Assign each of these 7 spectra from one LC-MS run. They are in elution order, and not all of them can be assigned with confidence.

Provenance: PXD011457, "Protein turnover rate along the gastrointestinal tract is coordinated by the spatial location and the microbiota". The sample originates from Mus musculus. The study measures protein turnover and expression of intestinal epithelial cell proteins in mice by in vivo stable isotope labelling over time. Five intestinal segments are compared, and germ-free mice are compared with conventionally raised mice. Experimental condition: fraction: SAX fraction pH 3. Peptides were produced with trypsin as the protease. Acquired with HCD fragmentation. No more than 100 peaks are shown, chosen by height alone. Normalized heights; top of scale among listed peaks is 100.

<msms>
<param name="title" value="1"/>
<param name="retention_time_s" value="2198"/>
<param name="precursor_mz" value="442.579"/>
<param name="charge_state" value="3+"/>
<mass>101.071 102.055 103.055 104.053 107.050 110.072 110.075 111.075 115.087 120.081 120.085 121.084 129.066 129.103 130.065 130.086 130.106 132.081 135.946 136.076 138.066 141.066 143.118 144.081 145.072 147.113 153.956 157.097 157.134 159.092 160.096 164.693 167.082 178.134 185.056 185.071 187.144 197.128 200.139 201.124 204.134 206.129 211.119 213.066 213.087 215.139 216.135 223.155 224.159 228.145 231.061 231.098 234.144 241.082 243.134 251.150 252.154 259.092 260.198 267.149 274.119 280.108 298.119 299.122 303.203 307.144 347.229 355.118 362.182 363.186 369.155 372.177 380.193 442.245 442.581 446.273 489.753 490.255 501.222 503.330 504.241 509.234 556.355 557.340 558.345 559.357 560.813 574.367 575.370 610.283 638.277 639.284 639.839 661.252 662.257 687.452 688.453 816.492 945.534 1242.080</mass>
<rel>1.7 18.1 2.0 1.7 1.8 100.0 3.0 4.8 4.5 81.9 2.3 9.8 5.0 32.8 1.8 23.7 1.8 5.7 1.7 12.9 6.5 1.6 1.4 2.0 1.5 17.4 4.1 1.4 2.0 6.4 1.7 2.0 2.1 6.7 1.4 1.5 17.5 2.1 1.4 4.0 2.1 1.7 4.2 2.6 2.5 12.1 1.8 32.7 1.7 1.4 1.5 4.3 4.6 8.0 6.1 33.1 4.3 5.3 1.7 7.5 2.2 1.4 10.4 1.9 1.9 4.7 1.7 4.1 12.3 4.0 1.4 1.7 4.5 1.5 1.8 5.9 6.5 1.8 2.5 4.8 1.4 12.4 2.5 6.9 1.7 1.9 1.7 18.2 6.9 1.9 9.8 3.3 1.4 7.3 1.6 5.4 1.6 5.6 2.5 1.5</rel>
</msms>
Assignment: HLEEEIARLSK at M+1
Probability correct: 0.99
Close rivals: none found
PTMs: none | Protein match: Mitofusin-1 (Mfn1, Q811U4) | Taxon: Mus musculus | Precursor neutral mass: 1324.715 Da (M+1 peak)
Peak assignments:
  102.055 imm. E
  110.072 imm. H
  111.075 imm. H isotope
  129.103 y1-H2O+
  130.086 y1-NH3+
  130.106 y1-H2O+ isotope
  147.113 y1+
  201.124 internal LS
  215.139 internal LE-CO
  216.135 y2-H2O+
  223.155 a2+
  224.159 a2+ isotope
  228.145 internal AR
  231.098 internal EE-CO
  234.144 y2+
  241.082 internal EE-H2O
  243.134 internal LE
  251.150 b2+
  252.154 b2+ isotope
  259.092 internal EE
  347.229 y3+
  362.182 b3-H2O+
  363.186 b3-H2O+ isotope
  372.177 internal LEE
  380.193 b3+
  442.245 prec+++
  442.581 prec+++ isotope
  489.753 b8++
  490.255 b8++ isotope
  501.222 internal LEEE
  503.330 y4+
  509.234 b4+
  556.355 y5-H2O+
  557.340 y5-NH3+
  558.345 y5-NH3+ isotope
  574.367 y5+
  575.370 y5+ isotope
  610.283 a5+
  638.277 b5+
  639.284 b5+ isotope
  687.452 y6+
  688.453 y6+ isotope
  816.492 y7+
  945.534 y8+

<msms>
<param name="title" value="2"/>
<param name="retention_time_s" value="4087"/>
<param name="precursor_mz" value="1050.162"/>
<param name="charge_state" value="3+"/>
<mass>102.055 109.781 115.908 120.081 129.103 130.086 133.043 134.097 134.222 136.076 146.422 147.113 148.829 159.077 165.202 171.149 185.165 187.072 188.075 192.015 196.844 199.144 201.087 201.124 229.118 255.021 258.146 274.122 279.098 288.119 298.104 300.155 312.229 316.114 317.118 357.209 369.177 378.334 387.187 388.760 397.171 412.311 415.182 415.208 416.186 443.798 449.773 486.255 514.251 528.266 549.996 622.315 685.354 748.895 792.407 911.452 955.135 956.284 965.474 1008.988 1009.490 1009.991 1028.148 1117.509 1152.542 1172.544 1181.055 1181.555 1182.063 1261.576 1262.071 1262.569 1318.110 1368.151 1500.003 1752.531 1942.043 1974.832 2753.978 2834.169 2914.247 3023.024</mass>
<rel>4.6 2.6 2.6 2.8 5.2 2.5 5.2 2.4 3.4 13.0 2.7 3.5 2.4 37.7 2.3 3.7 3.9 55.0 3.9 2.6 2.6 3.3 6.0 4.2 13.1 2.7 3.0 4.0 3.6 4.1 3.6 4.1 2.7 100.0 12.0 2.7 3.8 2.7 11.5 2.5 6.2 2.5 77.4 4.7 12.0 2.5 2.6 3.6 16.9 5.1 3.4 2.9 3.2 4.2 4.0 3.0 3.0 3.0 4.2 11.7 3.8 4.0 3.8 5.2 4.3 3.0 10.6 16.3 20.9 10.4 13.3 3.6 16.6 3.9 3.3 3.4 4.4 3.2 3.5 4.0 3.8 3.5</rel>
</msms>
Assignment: DAEVVLC(cam)GGTESMSQSPYC(cam)VRNVRFGTK at M+1
Probability correct: 0.90
Close rivals: none found
PTMs: carbamidomethylation on C7 and carbamidomethylation on C19 | Protein match: 3-ketoacyl-CoA thiolase, mitochondrial (Acaa2, Q8BWT1) | Taxon: Mus musculus | Precursor neutral mass: 3147.464 Da (M+1 peak)
Peak assignments:
  102.055 imm. E
  120.081 imm. F
  129.103 y1-H2O+
  130.086 y1-NH3+
  133.043 imm. C(cam)
  136.076 imm. Y
  147.113 y1+
  159.077 a2+
  171.149 internal VV-CO
  187.072 b2+
  188.075 b2+ isotope
  199.144 internal VV
  201.087 internal AE
  201.124 internal EV-CO
  229.118 internal EV
  274.122 internal LC(cam)
  288.119 a3+
  298.104 b3-H2O+
  300.155 internal AEV
  312.229 internal VVL
  316.114 b3+
  317.118 b3+ isotope
  387.187 a4+
  397.171 b4-H2O+
  415.182 b4+
  416.186 b4+ isotope
  486.255 a5+
  514.251 b5+
  748.895 y12++
  792.407 y13++
  965.474 y16++
  1008.988 y17++
  1009.490 y17++ isotope
  1009.991 y17++ 2nd isotope
  1152.542 y20++
  1172.544 y21-NH3++
  1181.055 y21++
  1181.555 y21++ isotope
  1182.063 y21++ 2nd isotope

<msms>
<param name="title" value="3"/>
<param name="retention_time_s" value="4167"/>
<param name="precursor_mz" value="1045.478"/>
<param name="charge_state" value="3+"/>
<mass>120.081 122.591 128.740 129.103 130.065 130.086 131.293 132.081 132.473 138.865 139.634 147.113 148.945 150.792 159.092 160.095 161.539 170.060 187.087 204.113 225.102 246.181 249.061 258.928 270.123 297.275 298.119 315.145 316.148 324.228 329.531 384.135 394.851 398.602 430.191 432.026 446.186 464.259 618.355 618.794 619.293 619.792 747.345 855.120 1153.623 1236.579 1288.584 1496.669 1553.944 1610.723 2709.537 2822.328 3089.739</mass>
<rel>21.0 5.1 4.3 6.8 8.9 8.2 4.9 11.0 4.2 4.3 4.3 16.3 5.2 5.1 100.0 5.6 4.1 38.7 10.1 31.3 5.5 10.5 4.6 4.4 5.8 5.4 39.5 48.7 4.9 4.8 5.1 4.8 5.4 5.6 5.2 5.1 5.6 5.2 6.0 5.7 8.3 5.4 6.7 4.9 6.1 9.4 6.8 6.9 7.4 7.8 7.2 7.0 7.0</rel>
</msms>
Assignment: WQMNPYDRGSAFAIGSDGLC(cam)C(cam)QSREVK at M+2
Probability correct: 0.60
Close rivals: none found
Precursor neutral mass: 3133.412 Da (M+2 peak)
Peak assignments:
  120.081 imm. F
  129.103 y1-H2O+
  130.086 y1-NH3+
  147.113 y1+
  159.092 imm. W
  160.095 imm. W isotope
  246.181 y2+
  298.119 b2-NH3+
  315.145 b2+
  316.148 b2+ isotope
  446.186 b3+
  618.355 y5+
  618.794 y10++
  619.293 y10++ isotope
  619.792 y10++ 2nd isotope
  1236.579 y10+

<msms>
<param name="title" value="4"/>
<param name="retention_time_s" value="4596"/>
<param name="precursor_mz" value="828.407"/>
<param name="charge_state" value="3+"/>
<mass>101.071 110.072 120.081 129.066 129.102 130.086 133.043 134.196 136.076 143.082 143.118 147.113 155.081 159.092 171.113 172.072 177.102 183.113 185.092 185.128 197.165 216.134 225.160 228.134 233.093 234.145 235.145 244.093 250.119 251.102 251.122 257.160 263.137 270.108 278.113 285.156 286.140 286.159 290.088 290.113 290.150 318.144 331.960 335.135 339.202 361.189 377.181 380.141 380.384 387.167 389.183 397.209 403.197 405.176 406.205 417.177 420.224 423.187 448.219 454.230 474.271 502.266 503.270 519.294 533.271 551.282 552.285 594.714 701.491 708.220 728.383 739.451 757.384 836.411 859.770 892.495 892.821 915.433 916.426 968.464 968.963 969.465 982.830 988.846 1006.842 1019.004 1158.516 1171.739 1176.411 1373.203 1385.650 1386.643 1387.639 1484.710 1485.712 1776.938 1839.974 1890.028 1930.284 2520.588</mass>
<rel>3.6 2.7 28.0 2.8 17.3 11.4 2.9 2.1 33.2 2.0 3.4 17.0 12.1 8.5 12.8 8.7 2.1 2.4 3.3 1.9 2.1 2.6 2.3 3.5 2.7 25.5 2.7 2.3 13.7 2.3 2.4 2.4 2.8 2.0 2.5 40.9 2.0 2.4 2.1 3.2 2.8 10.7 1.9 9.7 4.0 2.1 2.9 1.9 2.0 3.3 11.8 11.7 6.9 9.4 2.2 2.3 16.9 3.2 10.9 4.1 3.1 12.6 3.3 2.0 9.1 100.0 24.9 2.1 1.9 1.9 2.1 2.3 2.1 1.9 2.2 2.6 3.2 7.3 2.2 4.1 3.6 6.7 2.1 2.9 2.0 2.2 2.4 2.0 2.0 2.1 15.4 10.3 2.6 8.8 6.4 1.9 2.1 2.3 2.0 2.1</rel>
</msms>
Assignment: LGNYVGAVQDC(cam)ERAIGIDPGYSK at M+1
Probability correct: 0.90
Close rivals: none found
PTMs: carbamidomethylation on C11 | Protein match: Small glutamine-rich tetratricopeptide repeat-containing protein alpha (Sgta, Q8BJU0) | Taxon: Mus musculus | Precursor neutral mass: 2482.199 Da (M+1 peak)
Peak assignments:
  101.071 imm. Q
  129.066 internal GA
  129.102 y1-H2O+
  130.086 y1-NH3+
  133.043 imm. C(cam)
  136.076 imm. Y
  143.118 a2+
  147.113 y1+
  155.081 internal PG
  171.113 b2+
  172.072 internal GN
  185.128 internal AI
  216.134 y2-H2O+
  228.134 internal VQ
  233.093 internal YS-H2O
  234.145 y2+
  235.145 internal YV-CO
  244.093 internal QD
  250.119 internal NY-CO
  251.102 internal YS
  251.122 internal NY-CO isotope
  257.160 a3+
  263.137 internal YV
  270.108 internal DPG
  278.113 internal NY
  285.156 b3+
  286.140 internal GID
  286.159 b3+ isotope
  318.144 internal PGY
  335.135 internal GNY
  377.181 internal NYV
  397.209 y3+
  405.176 internal PGYS
  420.224 a4+
  448.219 b4+
  454.230 y4+
  533.271 y5-H2O+
  551.282 y5+
  552.285 y5+ isotope
  757.384 b8-NH3+
  836.411 y8+
  968.464 y18++
  968.963 y18++ isotope
  969.465 y18++ 2nd isotope

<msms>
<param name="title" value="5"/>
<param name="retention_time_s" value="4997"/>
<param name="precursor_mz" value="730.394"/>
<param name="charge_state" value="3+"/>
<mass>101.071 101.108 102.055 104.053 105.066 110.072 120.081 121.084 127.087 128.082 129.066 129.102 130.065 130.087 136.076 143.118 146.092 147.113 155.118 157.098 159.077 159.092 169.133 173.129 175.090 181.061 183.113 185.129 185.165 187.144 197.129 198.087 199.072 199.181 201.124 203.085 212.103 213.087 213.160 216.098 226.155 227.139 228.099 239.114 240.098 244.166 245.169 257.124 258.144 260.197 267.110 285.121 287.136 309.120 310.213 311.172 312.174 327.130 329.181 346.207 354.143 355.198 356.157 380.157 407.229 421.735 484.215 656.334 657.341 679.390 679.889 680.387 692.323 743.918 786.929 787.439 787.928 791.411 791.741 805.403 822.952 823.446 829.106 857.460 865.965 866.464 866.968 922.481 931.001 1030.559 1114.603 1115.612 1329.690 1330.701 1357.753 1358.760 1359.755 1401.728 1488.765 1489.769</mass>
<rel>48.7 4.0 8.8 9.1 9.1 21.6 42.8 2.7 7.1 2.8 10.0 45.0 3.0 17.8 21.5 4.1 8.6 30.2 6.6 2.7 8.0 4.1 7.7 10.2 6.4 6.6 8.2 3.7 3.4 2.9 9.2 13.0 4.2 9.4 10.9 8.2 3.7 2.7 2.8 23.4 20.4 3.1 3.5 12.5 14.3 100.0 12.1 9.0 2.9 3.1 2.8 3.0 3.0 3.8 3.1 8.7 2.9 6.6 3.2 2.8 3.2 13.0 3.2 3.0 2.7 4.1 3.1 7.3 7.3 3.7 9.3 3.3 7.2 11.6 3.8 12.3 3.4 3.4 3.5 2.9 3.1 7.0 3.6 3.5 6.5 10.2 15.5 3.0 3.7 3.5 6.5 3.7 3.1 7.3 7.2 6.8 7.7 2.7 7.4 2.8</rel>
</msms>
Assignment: LSQQSASGAPVLLRQMFEPK at M+2
Probability correct: 0.90
Close rivals: none found
PTMs: none | Protein match: Persulfide dioxygenase ETHE1, mitochondrial (Ethe1, Q9DCM0) | Taxon: Mus musculus | Precursor neutral mass: 2188.160 Da (M+2 peak)
Peak assignments:
  101.071 imm. Q
  101.108 imm. K
  102.055 imm. E
  104.053 imm. M
  120.081 imm. F
  121.084 imm. F isotope
  129.102 y1-H2O+
  130.087 y1-NH3+
  147.113 y1+
  173.129 a2+
  183.113 b2-H2O+
  198.087 internal ASG-H2O
  201.124 b2+
  216.098 internal ASG
  226.155 y2-H2O+
  227.139 y2-NH3+
  244.166 y2+
  245.169 y2+ isotope
  287.136 internal QSA
  310.213 internal PVL
  311.172 b3-H2O+
  312.174 b3-H2O+ isotope
  329.181 b3+
  355.198 y3-H2O+
  679.390 y11++
  679.889 y11++ isotope
  680.387 y11++ 2nd isotope
  786.929 y14++
  857.460 y16-NH3++
  865.965 y16++
  866.464 y16++ isotope
  866.968 y16++ 2nd isotope
  1030.559 y8-H2O+
  1357.753 y11+
  1358.760 y11+ isotope
  1359.755 y11+ 2nd isotope

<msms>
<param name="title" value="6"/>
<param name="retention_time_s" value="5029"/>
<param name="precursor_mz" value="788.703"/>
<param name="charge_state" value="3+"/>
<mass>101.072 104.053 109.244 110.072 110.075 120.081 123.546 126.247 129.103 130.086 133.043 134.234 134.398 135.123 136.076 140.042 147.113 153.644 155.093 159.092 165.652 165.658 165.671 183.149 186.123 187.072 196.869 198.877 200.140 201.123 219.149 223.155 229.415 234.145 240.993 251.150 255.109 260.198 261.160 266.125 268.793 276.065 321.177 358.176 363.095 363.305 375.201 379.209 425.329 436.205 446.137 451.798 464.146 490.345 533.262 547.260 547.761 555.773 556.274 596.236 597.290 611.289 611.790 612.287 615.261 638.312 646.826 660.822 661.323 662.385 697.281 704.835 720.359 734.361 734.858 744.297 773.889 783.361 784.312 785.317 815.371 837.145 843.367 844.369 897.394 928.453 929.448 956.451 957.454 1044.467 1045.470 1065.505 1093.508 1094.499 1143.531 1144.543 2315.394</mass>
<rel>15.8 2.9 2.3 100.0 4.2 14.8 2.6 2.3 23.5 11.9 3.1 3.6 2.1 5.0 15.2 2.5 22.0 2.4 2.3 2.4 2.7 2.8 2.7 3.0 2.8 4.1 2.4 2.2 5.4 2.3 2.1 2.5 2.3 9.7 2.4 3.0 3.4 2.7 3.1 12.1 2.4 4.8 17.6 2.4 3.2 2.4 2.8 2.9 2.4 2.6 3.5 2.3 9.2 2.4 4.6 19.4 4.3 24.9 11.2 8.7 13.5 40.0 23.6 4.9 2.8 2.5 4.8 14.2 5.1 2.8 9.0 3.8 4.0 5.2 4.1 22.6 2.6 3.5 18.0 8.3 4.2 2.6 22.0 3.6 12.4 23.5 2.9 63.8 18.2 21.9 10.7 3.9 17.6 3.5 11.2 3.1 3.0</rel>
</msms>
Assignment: C(pyrocam)LDRSEVLHQVFISTC(cam)DSSK
Probability correct: 0.70
Close rivals: none found
Precursor neutral mass: 2363.087 Da
Peak assignments:
  101.072 imm. Q
  110.072 imm. H
  120.081 imm. F
  129.103 y1-H2O+
  130.086 y1-NH3+
  133.043 imm. C(cam)
  147.113 y1+
  201.123 internal IS
  223.155 internal LH-CO
  234.145 y2+
  251.150 internal LH
  261.160 internal FI
  266.125 internal HQ
  276.065 internal C(cam)D
  321.177 y3+
  363.095 internal C(cam)DS
  375.201 internal QVF
  379.209 internal LHQ
  436.205 y4+
  464.146 internal STC(cam)D
  547.260 b9++
  547.761 b9++ isotope
  596.236 y5+
  611.289 b10++
  611.790 b10++ isotope
  612.287 b10++ 2nd isotope
  615.261 b5+
  660.822 b11++
  661.323 b11++ isotope
  697.281 y6+
  704.835 y12++
  734.361 b12++
  734.858 b12++ isotope
  744.297 b6+
  784.312 y7+
  785.317 y7+ isotope
  815.371 a7+
  843.367 b7+
  844.369 b7+ isotope
  897.394 y8+
  928.453 a8+
  929.448 a8+ isotope
  956.451 b8+
  957.454 b8+ isotope
  1044.467 y9+
  1045.470 y9+ isotope
  1093.508 b9+
  1143.531 y10+
  1144.543 y10+ isotope

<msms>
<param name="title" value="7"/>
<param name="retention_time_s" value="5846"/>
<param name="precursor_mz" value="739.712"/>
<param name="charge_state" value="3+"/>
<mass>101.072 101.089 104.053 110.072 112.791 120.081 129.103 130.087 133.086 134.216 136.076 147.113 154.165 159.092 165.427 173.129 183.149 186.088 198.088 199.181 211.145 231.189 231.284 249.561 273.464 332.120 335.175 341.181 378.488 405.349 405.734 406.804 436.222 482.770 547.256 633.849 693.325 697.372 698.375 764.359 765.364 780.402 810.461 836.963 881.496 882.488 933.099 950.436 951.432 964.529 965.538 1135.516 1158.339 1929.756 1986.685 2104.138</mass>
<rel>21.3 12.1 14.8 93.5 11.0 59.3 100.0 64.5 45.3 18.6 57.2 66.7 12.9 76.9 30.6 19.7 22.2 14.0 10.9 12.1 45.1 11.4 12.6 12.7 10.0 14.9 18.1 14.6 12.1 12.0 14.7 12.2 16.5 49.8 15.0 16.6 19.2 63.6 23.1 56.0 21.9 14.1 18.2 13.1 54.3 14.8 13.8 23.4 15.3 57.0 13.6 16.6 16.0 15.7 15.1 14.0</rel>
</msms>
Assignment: NNVRAAALATVNAWAEQTGMK at M+1
Probability correct: 0.99
Close rivals: none found
PTMs: none | Protein match: Cytoskeleton-associated protein 5 (Ckap5, A2AGT5) | Taxon: Mus musculus | Precursor neutral mass: 2216.114 Da (M+1 peak)
Peak assignments:
  101.072 imm. Q
  104.053 imm. M
  129.103 y1-H2O+
  130.087 y1-NH3+
  147.113 y1+
  159.092 imm. W
  186.088 internal NA
  335.175 y3+
  405.734 b8++
  436.222 y4+
  482.770 b10-H2O++
  547.256 y5-NH3+
  633.849 b13++
  693.325 y6+
  697.372 b7+
  698.375 b7+ isotope
  764.359 y7+
  765.364 y7+ isotope
  810.461 b8+
  881.496 b9+
  950.436 y8+
  951.432 y8+ isotope
  964.529 b10-H2O+
  965.538 b10-H2O+ isotope
  1135.516 y10+